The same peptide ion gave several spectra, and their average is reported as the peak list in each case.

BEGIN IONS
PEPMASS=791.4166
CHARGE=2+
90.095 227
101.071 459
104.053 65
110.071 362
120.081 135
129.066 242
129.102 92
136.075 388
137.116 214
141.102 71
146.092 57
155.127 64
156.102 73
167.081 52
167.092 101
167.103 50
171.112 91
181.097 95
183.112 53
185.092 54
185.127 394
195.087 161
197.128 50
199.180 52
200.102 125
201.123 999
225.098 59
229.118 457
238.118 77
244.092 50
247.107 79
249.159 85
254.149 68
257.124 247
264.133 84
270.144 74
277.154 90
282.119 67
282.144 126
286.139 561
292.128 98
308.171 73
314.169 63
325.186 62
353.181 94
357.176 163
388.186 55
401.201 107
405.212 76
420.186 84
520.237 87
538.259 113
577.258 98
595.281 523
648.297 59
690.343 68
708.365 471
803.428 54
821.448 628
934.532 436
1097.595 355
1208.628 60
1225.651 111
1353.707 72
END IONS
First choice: DIGAQYIIIGHSER(+10.01) (confidence 99%)
Modifications: a heavy SILAC label on R14 | Formula: C63[13C]6H110N16[15N]4O22 | Calculated mass: 1580.8186 Da | Explained intensity: 78% | Backbone bonds with an ion: 12 of 13 | Source protein: Triosephosphate isomerase (tpiA, P0A858) | Protein's organism: Escherichia coli
Fragment annotation: y1 at 185.127, y2 at 314.169, y3 at 401.201, y4 at 538.259, y5 at 595.281, y6 at 708.365, y7 at 821.448, y8 at 934.532, y9 at 1097.595, y10 at 1225.651, y12 at 1353.707, b2 at 229.118, b3 at 286.139, b4 at 357.176, b6 at 648.297, y10-17 at 1208.628, a2 at 201.123, int. GA at 129.066, int. GH-28 at 167.092, int. IG at 171.112, int. GH at 195.087, int. AQ at 200.102, int. HS at 225.098, int. YI-28 at 249.159, int. GAQ at 257.124, int. QY-28 at 264.133, int. YI at 277.154, int. GHS at 282.119, int. QY at 292.128, int. IGH at 308.171, int. QYI at 405.212, int. GAQY at 420.186, imm(Q) at 101.071, imm(H) at 110.071, imm(Y) at 136.075

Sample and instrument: The sample was prepared from Escherichia coli. Which fragmentation method? HCD.